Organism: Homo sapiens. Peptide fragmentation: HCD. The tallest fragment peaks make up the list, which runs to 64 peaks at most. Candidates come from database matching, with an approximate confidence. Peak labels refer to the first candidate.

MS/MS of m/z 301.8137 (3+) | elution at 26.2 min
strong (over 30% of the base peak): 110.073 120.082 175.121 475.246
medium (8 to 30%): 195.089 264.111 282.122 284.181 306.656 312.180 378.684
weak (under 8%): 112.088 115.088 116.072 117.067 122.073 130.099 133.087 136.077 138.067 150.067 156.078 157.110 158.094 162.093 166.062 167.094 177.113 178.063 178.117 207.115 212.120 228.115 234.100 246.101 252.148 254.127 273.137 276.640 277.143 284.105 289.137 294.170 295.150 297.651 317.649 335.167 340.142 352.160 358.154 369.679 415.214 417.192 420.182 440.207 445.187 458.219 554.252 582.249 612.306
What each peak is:
175.121	y(1)
312.180	y(2)
475.246	y(3)
612.306	y(4)
306.656	y(4)++
335.167	y(5)++
378.684	y(6)++
157.110	y(1)-H2O
158.094	y(1)-NH3
294.170	y(2)-H2O
458.219	y(3)-NH3
369.679	y(6)-H2O++
207.115	a(2)
167.094	internal GH-CO
195.089	internal GH
264.111	internal SGH-H2O
282.122	internal SGH
358.154	internal GHY
445.187	internal SGHY
110.073	imm(H)
112.088	imm(R-NH3)
120.082	imm(F)
136.077	imm(Y)
Putative IDs: {"FSGHYHR": "very strong"}
Chemical formula: C41H54N14O10; Explained intensity: 80%; Protein: Serine/threonine-protein phosphatase CPPED1 (CPPED1, Q9BRF8); Protein's organism: Homo sapiens; Precursor neutral mass: 902.419 Da; Residues whose order the peaks leave open: none